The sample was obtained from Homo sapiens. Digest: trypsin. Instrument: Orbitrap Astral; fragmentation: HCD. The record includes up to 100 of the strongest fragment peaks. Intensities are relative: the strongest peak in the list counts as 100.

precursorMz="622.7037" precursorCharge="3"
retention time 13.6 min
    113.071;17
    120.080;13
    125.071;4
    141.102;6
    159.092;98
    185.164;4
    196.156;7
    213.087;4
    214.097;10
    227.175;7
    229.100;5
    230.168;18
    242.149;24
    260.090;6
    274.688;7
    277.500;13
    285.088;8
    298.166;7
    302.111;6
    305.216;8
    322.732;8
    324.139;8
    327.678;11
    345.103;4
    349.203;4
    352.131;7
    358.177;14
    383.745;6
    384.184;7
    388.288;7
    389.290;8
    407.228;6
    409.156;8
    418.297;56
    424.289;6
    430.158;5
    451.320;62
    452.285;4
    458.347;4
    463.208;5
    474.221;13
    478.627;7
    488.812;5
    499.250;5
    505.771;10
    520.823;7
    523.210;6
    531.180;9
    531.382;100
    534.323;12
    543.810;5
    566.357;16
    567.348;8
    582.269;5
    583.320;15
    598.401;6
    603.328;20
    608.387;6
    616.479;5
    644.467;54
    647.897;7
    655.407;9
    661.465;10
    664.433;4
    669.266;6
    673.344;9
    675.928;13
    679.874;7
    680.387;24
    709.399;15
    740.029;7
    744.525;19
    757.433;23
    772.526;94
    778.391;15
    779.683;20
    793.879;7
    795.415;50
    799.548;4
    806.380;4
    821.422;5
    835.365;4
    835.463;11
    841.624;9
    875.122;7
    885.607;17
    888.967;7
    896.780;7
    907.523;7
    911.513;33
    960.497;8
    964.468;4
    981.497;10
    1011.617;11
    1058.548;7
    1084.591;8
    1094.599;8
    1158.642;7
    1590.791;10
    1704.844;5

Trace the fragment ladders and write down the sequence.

The precursor is at m/z 622.7037, its charge is 3+, and its neutral mass is 1865.089 Da.

y ions in order from the C-terminus, measured from water plus a proton (19.018):
y1 451.320: +432.302 = K(+304.21)
y3 680.387: +229.067 = a gap, perhaps D + N
y4 795.415: +115.028 = D
y5 981.497: +186.082 = W
From the last y ion up to MH+: 884.60 = residues left unassigned

From the N-terminus, the b series, with one proton (1.007) as its origin:
b1 418.297: +417.290 = L/I with the terminal +304.21
b2 531.382: +113.085 = L/I
b3 644.467: +113.085 = L/I
b4 772.526: +128.059 = Q
b5 885.607: +113.081 = L/I

Partial sequence: (tmtpro)-LLLQLWD[gap 229.067]K(tmtpro). I and L are not distinguished.

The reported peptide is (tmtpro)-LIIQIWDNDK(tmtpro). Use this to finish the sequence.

229.067 Da is ND, whose residues add up to 229.070.
Its calculated mass is 1865.091 Da, and the precursor gives 1865.089.

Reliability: 99%
Annotated peaks: {"451.320": "y1", "680.387": "y3", "795.415": "y4", "981.497": "y5", "418.297": "b1", "531.382": "b2", "644.467": "b3", "772.526": "b4", "885.607": "b5", "778.391": "y4-NH3", "964.468": "y5-NH3", "616.479": "a3", "744.525": "a4", "227.175": "int II", "242.149": "int IQ", "302.111": "int WD", "345.103": "int DND", "531.180": "int WDND", "159.092": "imm(W)", "305.216": "whole tag"}